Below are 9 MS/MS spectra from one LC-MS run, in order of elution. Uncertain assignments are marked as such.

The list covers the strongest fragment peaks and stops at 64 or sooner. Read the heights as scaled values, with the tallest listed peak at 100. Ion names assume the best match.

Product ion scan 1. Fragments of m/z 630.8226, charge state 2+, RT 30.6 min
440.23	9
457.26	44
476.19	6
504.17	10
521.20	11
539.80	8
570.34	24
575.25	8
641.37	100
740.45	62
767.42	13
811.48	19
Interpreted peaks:
440.23 → y(5)-NH3
457.26 → y(5)
504.17 → b(5)-NH3
521.20 → b(5)
570.34 → y(6)
641.37 → y(7)
740.45 → y(8)
811.48 → y(9)
Interpretation: GYDNAVALPAGGR (prob. 0.90)
Monoisotopic mass: 1259.6258 Da | Precursor mass error: +3.8 ppm | Order not fixed by the main ion series: G1-N4, P9-R13

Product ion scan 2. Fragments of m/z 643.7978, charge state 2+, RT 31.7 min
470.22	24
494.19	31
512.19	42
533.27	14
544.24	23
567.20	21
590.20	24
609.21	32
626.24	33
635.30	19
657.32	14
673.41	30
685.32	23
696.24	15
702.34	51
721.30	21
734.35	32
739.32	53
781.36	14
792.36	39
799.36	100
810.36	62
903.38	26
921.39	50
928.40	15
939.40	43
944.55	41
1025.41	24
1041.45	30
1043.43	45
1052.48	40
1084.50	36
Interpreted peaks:
494.19 → y(4)-H2O
512.19 → y(4)
609.21 → y(5)-NH3
626.24 → y(5)
739.32 → y(6)
792.36 → y(7)-H2O
810.36 → y(7)
921.39 → y(8)-H2O
928.40 → b(8)
939.40 → y(8)
1025.41 → b(9)-H2O
1043.43 → b(9)
1052.48 → y(9)
Interpretation: AYIEALNEDPK, carrying an aluminium ion in place of three protons (+23.958 Da) at an undetermined site (prob. 0.90)
Source protein: Protein THYLAKOID FORMATION 1, chloroplastic (THF1, Q9SKT0) | Organism: Arabidopsis thaliana

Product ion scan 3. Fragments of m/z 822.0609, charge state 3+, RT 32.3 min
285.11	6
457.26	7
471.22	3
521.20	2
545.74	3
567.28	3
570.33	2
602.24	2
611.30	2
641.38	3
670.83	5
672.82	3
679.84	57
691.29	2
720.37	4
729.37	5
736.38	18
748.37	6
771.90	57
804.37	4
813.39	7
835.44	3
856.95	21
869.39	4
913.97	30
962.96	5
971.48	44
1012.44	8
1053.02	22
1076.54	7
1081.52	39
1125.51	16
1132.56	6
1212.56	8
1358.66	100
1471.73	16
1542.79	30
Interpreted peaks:
567.28 → y(10)^2
670.83 → y(13)-H2O^2
679.84 → y(13)^2
736.38 → y(14)^2
748.37 → y(6)
771.90 → y(15)^2
856.95 → y(17)^2
913.97 → y(18)^2
962.96 → y(19)-NH3^2
971.48 → y(19)^2
1053.02 → y(20)^2
1076.54 → y(9)
1081.52 → y(21)^2
1358.66 → y(13)
1471.73 → y(14)
1542.79 → y(15)
Interpretation: GGSTGYDNAVALPAGGRGDE[Methyl]EELSK (prob. 0.10) / GGSTGYDNAVALPAGGRGDEE[Methyl]ELSK (prob. 0.10) / GGSTGYDNAVALPAGGRGDEEE[Methyl]LSK (prob. 0.10)

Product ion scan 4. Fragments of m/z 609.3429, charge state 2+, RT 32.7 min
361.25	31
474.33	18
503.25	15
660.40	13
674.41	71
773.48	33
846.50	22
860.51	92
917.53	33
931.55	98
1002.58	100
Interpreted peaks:
361.25 → y(3)
474.33 → y(4)
674.41 → y(6)
773.48 → y(7)
860.51 → y(8)
931.55 → y(9)
1002.58 → y(10)
Interpretation: NTAASVGE[Methyl]ITLK (prob. 0.85)
Monoisotopic mass: 1216.6663 Da | Precursor mass error: +4.0 ppm | Order not fixed by the main ion series: N1-T2, G7-E8, T10-K12

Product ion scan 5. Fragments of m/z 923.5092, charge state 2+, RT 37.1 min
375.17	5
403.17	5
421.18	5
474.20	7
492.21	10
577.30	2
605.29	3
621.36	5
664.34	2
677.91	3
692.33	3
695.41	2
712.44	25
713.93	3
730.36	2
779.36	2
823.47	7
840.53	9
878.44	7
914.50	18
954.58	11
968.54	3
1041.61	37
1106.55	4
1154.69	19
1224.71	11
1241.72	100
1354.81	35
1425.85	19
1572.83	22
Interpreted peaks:
403.17 → b(4)-H2O
421.18 → b(4)
474.20 → b(5)-H2O
492.21 → b(5)
577.30 → a(6)
605.29 → b(6)
621.36 → y(11)^2
664.34 → b(13)-NH3^2
677.91 → y(12)^2
692.33 → b(7)
695.41 → y(6)-NH3
712.44 → y(6)
823.47 → y(15)^2
840.53 → y(7)
914.50 → parent-H2O^2
954.58 → y(8)
1041.61 → y(9)
1154.69 → y(10)
1224.71 → y(11)-NH3
1241.72 → y(11)
1354.81 → y(12)
1425.85 → y(13)
1572.83 → b(15)
Interpretation: EAGYAISLSNKPLLDVR (prob. 0.99)
Monoisotopic mass: 1844.9996 Da | Precursor mass error: +2.3 ppm | Order not fixed by the main ion series: E1-A2, G3-Y4, P12-D15, V16-R17

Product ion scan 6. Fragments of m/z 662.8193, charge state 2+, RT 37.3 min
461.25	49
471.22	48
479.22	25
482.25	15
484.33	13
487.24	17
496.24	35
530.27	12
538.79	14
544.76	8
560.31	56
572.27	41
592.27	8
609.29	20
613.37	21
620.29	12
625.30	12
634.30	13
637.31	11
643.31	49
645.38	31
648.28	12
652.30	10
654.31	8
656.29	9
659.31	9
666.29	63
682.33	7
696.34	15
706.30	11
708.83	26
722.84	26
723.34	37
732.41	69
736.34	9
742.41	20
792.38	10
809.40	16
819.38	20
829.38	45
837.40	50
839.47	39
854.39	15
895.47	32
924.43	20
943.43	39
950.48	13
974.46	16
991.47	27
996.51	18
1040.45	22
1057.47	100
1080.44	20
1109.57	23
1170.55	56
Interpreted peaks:
471.22 → y(4)
479.22 → b(5)-NH3
487.24 → b(9)-H2O^2
496.24 → b(5)
572.27 → y(5)
625.30 → y(6)-H2O
634.30 → y(11)^2
643.31 → y(6)
654.31 → parent-NH3^2
682.33 → b(6)
696.34 → int(PLNNWA)
736.34 → b(7)-NH3
829.38 → y(7)
837.40 → b(8)-NH3
943.43 → y(8)
974.46 → b(9)-NH3
991.47 → b(9)
1040.45 → y(9)-NH3
1057.47 → y(9)
1170.55 → y(10)
Interpretation: GPLNNWATHLSD (prob. 0.99)
Monoisotopic mass: 1323.6208 Da | Precursor mass error: +2.5 ppm | Order not fixed by the main ion series: L10-D12

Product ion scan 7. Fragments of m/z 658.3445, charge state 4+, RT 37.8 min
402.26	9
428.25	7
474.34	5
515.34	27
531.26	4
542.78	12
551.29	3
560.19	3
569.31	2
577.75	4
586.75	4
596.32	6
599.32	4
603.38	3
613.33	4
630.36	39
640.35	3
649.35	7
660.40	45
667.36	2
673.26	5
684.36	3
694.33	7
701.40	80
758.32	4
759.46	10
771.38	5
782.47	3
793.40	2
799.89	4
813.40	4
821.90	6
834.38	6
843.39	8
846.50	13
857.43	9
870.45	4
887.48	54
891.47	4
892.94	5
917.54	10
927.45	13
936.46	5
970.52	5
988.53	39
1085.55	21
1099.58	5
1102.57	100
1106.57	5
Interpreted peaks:
560.19 → b(5)
603.38 → y(5)
660.40 → y(6)
673.26 → b(6)
759.46 → y(7)
771.38 → b(13)^2
813.40 → b(14)-NH3^2
821.90 → b(14)^2
846.50 → y(8)
857.43 → b(15)^2
892.94 → b(16)^2
917.54 → y(9)
927.45 → b(17)-H2O^2
936.46 → b(17)^2
Interpretation: GDEEELVKENVK[Carbamidomethyl]NTAASVGEITLK (prob. 0.15) / GDEEELVK[Carbamidomethyl]ENVKNTAASVGEITLK (prob. 0.15)

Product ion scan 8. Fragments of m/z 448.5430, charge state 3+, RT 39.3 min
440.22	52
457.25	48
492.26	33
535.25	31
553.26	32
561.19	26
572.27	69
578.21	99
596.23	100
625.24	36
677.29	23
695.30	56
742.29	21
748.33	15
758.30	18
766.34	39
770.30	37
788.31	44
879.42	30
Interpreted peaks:
440.22 → y(7)^2
457.25 → y(3)
578.21 → y(4)-H2O
596.23 → y(4)
677.29 → y(5)-H2O
695.30 → y(5)
748.33 → y(6)-H2O
766.34 → y(6)
879.42 → y(7)
Interpretation: VYSDLAVDYFK with an aluminium ion in place of three protons (+23.958 Da); the site is not settled (prob. 0.90)

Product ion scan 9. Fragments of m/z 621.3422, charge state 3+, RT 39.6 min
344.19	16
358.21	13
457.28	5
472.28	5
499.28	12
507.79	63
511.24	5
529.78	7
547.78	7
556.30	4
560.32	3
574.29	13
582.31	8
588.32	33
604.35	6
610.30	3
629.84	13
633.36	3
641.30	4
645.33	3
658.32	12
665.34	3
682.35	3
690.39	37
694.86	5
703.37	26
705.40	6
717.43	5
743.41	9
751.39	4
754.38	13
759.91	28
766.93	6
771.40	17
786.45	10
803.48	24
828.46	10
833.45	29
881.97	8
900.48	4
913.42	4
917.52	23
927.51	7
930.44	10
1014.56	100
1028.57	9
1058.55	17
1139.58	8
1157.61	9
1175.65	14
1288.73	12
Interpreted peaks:
344.19 → b(3)
358.21 → int(PFL)
457.28 → b(4)
529.78 → y(10)^2
574.29 → y(6)
588.32 → y(16)^3
604.35 → b(5)
629.84 → y(12)^2
694.86 → y(13)-NH3^2
703.37 → y(13)^2
705.40 → b(6)
743.41 → b(14)-H2O^2
751.39 → y(14)-NH3^2
759.91 → y(14)^2
786.45 → b(7)-H2O
833.45 → y(15)^2
881.97 → y(16)^2
913.42 → y(9)-NH3
930.44 → y(9)
1058.55 → y(10)
1139.58 → y(11)-H2O
1157.61 → y(11)
1288.73 → b(11)
Interpretation: VPFLFTVKQLDASGKPD (prob. 0.98)
Monoisotopic mass: 1860.9985 Da | Precursor mass error: +3.3 ppm | Source protein: Oxygen-evolving enhancer protein 1-1, chloroplastic (PSBO1, P23321) | Organism: Arabidopsis thaliana | Order not fixed by the main ion series: Q9-D11, A12-D17

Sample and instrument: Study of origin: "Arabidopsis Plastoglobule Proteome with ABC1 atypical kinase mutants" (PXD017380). The specimen is from Arabidopsis thaliana. Conditions of this sample: strain: Col-0; time: 2.5 weeks growth; medium: soil, 16 hour photoperiod. Protein cleavage by trypsin. Spectrometer: Q Exactive.